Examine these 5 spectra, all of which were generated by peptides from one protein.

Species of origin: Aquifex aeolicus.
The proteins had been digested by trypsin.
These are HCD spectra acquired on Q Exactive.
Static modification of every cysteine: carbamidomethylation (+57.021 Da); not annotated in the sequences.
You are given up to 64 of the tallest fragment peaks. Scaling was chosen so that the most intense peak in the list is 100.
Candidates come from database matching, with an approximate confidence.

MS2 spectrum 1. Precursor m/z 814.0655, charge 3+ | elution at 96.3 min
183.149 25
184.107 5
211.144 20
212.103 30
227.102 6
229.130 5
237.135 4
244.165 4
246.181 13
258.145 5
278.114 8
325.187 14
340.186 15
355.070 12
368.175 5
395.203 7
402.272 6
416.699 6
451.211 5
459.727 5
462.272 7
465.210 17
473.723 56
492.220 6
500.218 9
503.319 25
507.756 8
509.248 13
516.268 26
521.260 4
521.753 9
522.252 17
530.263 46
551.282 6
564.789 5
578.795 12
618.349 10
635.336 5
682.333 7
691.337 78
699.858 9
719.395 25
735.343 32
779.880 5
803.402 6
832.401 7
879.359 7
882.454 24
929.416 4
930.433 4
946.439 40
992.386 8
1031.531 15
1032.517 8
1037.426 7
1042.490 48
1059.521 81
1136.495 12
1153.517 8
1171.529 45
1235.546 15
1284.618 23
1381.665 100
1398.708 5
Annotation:
* 183.15 = int(IP-CO)
* 184.11 = int(NP-CO)
* 211.14 = int(IP)
* 212.10 = int(NP)
* 227.10 = int(PE)
* 246.18 = y_2
* 258.15 = b_2
* 325.19 = int(PNI)
* 340.19 = int(PLE)
* 368.18 = b_6²⁺
* 395.20 = b_3
* 402.27 = y_4
* 416.70 = b_7²⁺
* 465.21 = b_8-NH3²⁺
* 473.72 = b_8²⁺
* 492.22 = b_4-NH3
* 500.22 = int(PLEC)
* 503.32 = y_5
* 509.25 = b_4
* 521.26 = b_9-H2O²⁺
* 521.75 = y_9²⁺
* 530.26 = b_9²⁺
* 551.28 = int(PEPNI)
* 578.80 = b_10²⁺
* 618.35 = y_6
* 635.34 = b_11²⁺
* 682.33 = y_12-H2O²⁺
* 691.34 = y_12²⁺
* 699.86 = b_12²⁺
* 719.40 = y_7
* 735.34 = b_6
* 779.88 = b_13²⁺
* 832.40 = b_7
* 882.45 = y_8
* 929.42 = b_8-NH3
* 946.44 = b_8
* 1031.53 = a_9
* 1042.49 = y_9
* 1059.52 = b_9
* 1153.52 = y_10-H2O
* 1171.53 = y_10
* 1284.62 = y_11
* 1381.67 = y_12
* 1398.71 = b_12
Peptide candidates:
1. KEHNPEPNIPLECYTDTGVVK - 99%

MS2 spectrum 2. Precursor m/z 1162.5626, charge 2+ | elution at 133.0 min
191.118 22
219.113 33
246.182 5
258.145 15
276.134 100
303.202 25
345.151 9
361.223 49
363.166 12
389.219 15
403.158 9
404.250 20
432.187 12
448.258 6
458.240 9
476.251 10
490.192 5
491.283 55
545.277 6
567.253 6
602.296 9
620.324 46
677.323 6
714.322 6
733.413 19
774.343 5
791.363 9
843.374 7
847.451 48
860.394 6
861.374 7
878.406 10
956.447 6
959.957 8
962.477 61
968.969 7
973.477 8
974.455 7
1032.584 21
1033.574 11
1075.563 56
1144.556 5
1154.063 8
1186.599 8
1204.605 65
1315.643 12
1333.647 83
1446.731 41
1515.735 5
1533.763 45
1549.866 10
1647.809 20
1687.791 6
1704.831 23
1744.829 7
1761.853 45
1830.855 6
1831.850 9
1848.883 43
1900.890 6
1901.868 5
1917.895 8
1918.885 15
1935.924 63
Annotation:
* 191.12 = a_2
* 219.11 = b_2
* 246.18 = y_2
* 258.15 = int(GIS)
* 276.13 = b_3
* 303.20 = y_3
* 361.22 = a_4
* 389.22 = b_4
* 404.25 = y_4
* 448.26 = a_5
* 458.24 = b_5-H2O
* 476.25 = b_5
* 491.28 = y_5
* 545.28 = b_6-H2O
* 602.30 = b_7-H2O
* 620.32 = y_6
* 677.32 = b_8
* 733.41 = y_7
* 774.34 = b_9-NH3
* 791.36 = b_9
* 847.45 = y_8
* 860.39 = b_10-H2O
* 861.37 = b_10-NH3
* 878.41 = b_10
* 962.48 = y_9
* 973.48 = b_11-H2O
* 974.46 = b_11-NH3
* 1075.56 = y_10
* 1186.60 = y_11-H2O
* 1204.61 = y_11
* 1315.64 = y_12-H2O
* 1333.65 = y_12
* 1446.73 = y_13
* 1533.76 = y_14
* 1647.81 = y_15
* 1687.79 = b_17-NH3
* 1744.83 = y_17-NH3
* 1761.85 = y_17
* 1830.86 = y_18-H2O
* 1831.85 = y_18-NH3
* 1848.88 = y_18
* 1917.90 = y_19-H2O
* 1918.89 = y_19-NH3
* 1935.92 = y_19
Peptide candidates:
1. AFGISSGGNSLEELDNLESTGVK - 99%

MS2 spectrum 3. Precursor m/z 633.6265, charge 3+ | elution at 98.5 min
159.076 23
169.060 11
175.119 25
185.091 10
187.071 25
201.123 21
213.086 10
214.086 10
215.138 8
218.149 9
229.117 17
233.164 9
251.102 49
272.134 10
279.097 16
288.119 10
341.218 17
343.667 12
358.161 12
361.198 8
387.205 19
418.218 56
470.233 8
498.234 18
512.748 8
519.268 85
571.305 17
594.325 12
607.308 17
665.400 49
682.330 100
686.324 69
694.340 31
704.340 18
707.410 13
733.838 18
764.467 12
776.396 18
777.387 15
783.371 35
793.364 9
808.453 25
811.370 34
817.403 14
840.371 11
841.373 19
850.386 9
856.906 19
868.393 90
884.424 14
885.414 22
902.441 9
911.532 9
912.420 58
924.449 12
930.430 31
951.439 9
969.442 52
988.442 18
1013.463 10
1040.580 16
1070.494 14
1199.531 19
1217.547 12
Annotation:
* 159.08 = a_2
* 169.06 = b_2-H2O
* 175.12 = y_1
* 185.09 = int(DP-CO)
* 187.07 = b_2
* 213.09 = int(DP)
* 272.13 = int(RD)
* 288.12 = int(ETG)
* 343.67 = b_6-H2O²⁺
* 361.20 = y_2
* 418.22 = y_3
* 498.23 = int(RDPE)
* 519.27 = y_4
* 571.31 = b_5-H2O
* 682.33 = y_5
* 686.32 = b_6-H2O
* 704.34 = b_6
* 733.84 = y_12²⁺
* 783.37 = y_13²⁺
* 793.36 = y_6-H2O
* 811.37 = y_6
* 850.39 = y_7-H2O
* 856.91 = y_14²⁺
* 868.39 = y_7
* 885.41 = y_15²⁺
* 902.44 = a_8
* 912.42 = b_8-H2O
* 930.43 = b_8
* 951.44 = y_8-H2O
* 969.44 = y_8
* 1013.46 = b_9-H2O
* 1070.49 = b_10-H2O
* 1199.53 = b_11-H2O
* 1217.55 = b_11
Peptide candidates:
1. EGFVRDPETGEYTGWR - 99%

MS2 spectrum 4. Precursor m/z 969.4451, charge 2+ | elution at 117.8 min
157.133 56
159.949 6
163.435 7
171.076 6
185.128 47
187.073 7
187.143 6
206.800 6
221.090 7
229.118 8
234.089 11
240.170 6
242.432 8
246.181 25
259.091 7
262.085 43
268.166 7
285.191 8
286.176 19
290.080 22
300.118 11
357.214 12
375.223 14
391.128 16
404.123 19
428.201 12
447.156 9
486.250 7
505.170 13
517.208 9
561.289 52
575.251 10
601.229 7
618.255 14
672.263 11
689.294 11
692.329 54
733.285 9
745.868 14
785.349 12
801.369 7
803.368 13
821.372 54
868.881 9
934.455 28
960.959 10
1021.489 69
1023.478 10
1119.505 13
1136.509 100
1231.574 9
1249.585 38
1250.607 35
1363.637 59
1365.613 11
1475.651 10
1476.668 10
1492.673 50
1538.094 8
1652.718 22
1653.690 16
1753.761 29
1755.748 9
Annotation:
* 157.13 = a_2
* 185.13 = b_2
* 187.07 = int(GE)
* 229.12 = int(LD)
* 234.09 = int(TC-CO)
* 246.18 = y_2
* 259.09 = int(EE)
* 262.09 = int(TC)
* 268.17 = b_3-H2O
* 286.18 = b_3
* 290.08 = int(CE)
* 357.21 = y_3-H2O
* 375.22 = y_3
* 391.13 = int(TCE)
* 404.12 = int(CEN)
* 428.20 = b_4-H2O
* 447.16 = int(EMGE)
* 486.25 = y_4-H2O
* 505.17 = int(TCEN)
* 517.21 = int(CENL)
* 561.29 = y_5
* 575.25 = b_5
* 672.26 = b_6-NH3
* 689.29 = b_6
* 692.33 = y_6
* 785.35 = b_7-NH3
* 803.37 = y_7-H2O
* 821.37 = y_7
* 868.88 = y_15-NH3²⁺
* 934.46 = y_8
* 1021.49 = y_9
* 1136.51 = y_10
* 1231.57 = y_11-H2O
* 1249.59 = y_11
* 1363.64 = y_12
* 1475.65 = y_13-NH3
* 1492.67 = y_13
* 1652.72 = y_14
* 1753.76 = y_15
Peptide candidates:
1. AITCENLDSLEMGEEVK - 99%

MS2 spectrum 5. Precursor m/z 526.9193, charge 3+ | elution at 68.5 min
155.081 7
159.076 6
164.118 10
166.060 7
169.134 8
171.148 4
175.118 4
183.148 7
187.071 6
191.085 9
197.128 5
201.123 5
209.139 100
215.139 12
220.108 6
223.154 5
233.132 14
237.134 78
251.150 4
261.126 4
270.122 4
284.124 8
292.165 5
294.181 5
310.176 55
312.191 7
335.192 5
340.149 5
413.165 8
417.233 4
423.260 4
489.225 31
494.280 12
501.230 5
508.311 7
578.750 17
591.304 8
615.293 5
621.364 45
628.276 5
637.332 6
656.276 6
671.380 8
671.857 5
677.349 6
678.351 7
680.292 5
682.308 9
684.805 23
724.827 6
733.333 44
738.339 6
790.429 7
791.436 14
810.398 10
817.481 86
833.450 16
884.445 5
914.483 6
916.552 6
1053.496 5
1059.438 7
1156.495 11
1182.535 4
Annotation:
* 183.15 = a_2
* 292.17 = y_2-H2O
* 310.18 = y_2
* 489.23 = y_12³⁺
* 682.31 = y_5
* 684.81 = y_11²⁺
* 733.33 = y_12²⁺
* 810.40 = y_6
* 1053.50 = y_8
* 1182.54 = y_9
Peptide candidates:
1. IPGEEGWKEQDYK - 99%

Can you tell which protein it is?
Uncharacterized lipoprotein aq_1262 (aq_1262, O67301).

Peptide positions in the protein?
KEHNPEPNIPLECYTDTGVVK (37-57), EGFVRDPETGEYTGWR (170-185), IPGEEGWKEQDYK (386-398), AITCENLDSLEMGEEVK (407-423), AFGISSGGNSLEELDNLESTGVK (527-549).

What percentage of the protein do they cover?
The coverage comes to 90 of 564 residues, or 16%.